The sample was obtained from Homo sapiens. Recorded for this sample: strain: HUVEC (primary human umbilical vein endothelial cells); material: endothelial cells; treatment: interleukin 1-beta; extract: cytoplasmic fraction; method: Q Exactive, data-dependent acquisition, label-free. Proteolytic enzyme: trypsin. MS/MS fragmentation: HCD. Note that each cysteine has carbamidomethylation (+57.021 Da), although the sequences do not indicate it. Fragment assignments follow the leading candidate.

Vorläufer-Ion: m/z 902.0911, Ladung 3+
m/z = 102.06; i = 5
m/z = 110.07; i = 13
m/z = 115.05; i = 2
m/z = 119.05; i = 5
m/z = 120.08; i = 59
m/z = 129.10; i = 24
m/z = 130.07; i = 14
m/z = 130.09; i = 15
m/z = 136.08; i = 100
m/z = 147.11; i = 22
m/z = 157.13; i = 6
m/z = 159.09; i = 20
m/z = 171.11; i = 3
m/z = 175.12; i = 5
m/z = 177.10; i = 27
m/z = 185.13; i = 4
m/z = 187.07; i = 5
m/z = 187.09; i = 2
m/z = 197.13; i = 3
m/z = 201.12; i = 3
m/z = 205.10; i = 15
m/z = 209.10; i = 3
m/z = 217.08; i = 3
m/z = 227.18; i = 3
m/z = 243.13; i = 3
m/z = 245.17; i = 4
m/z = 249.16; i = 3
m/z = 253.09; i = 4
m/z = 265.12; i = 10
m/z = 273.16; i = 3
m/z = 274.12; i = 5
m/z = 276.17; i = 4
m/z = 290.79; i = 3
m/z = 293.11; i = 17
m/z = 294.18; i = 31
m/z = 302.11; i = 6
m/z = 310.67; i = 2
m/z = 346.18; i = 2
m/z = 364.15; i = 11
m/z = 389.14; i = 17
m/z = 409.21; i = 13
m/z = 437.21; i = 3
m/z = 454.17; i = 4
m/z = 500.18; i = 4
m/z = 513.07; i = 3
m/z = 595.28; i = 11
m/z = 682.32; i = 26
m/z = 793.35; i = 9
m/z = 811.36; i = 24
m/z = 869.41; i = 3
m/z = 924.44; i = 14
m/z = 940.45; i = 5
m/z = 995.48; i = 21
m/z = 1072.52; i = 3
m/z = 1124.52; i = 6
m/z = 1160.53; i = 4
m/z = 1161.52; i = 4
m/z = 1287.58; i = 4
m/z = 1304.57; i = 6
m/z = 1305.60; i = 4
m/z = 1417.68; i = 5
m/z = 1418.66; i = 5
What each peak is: y1 +K = 147.11, y2 +F = 294.18, y3 +D = 409.21, y4 +W = 595.28, y5 +S = 682.32, y6 +E = 811.36, y7 +I = 924.44, y8 +A = 995.48, y9 +E = 1124.52, y10 +Y = 1287.58, b2 +GF = 205.10, b8 = 869.41, b9 +A = 940.45, b11 +GY = 1160.53, b13 +SG = 1304.57, b14 +L = 1417.68, y1-H2O = 129.10, y1-NH3 = 130.09, y2-H2O = 276.17, y6-H2O = 793.35, b2-H2O = 187.09, a2 = 177.10, int(AL-CO) = 157.13, int(GL) = 171.11, int(AL) = 185.13, int(DA) = 187.07, int(HA) = 209.10, int(ES) = 217.08, int(IE) = 243.13, int(DH) = 253.09, int(YE-CO) = 265.12, int(SW) = 274.12, int(YE) = 293.11, int(WD) = 302.11, int(YEA) = 364.15, int(SWD) = 389.14, int(ALDH) = 437.21, immonium E = 102.06, immonium H = 110.07, immonium F = 120.08, immonium Y = 136.08, immonium W = 159.09
Sequence: GFLDALDHAGYSGLYEAIESWDFK
Assignment confidence: 99%
Next best: none close
Formula: C126H174N28O39
Monoisotopic mass: 2703.2493 Da
Mass error: +0.8 ppm
Backbone bonds with an ion: 15 of 23
Source protein: Antiviral innate immune response receptor RIG-I (RIGI, O95786)
Taxon: Homo sapiens
Precursor neutral mass: 2703.251 Da
Order not shown by the fragments: G1-F2, L3-H8, G10-Y11, S12-G13